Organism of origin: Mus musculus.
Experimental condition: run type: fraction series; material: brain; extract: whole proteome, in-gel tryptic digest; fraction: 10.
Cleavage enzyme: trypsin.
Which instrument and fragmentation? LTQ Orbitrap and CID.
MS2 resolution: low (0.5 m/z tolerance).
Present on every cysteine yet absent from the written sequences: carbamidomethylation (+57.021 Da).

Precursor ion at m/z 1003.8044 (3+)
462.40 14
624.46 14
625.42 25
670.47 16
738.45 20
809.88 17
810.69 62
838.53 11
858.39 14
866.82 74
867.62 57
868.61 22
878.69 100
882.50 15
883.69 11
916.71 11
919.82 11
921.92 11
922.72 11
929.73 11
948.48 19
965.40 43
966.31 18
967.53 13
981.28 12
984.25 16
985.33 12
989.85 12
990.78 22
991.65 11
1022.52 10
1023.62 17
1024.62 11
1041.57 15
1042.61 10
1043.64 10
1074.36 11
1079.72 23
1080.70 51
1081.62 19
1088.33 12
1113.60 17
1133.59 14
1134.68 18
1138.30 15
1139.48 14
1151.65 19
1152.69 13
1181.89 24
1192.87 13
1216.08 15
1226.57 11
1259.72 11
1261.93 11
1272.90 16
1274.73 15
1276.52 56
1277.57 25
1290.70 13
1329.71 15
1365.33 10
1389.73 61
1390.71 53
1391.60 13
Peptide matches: {"DVDVQIDQEAYLPEEIAGGVEIYN(+0.98)GDR selected as M+1": 0.85}
PTMs: deamidation on N24 | Calculated monoisotopic mass: 3007.3935 Da | Source protein: V-type proton ATPase subunit E 1 (Atp6v1e1, P50518) | Neutral mass: 3008.391 Da (M+1 peak)
Fragment ions: y(4) 462.40, y(5) 625.42, y(6) 738.45, y(9) 1023.62, y(10) 1080.70, y(11) 1151.65, y(15)++ 810.69, y(16)++ 866.82, y(18)++ 984.25, y(23)++ 1290.70, b(6) 670.47, b(10) 1113.60, b(12) 1389.73, b(16)++ 929.73, b(17)++ 965.40, b(22)++ 1192.87, y(11)-H2O 1133.59, y(17)++ or y(8)-H2O 948.48, y(9) M+1 1024.62, y(10) M+1 1081.62, y(11) M+1 1152.69, b(12) M+1 1390.71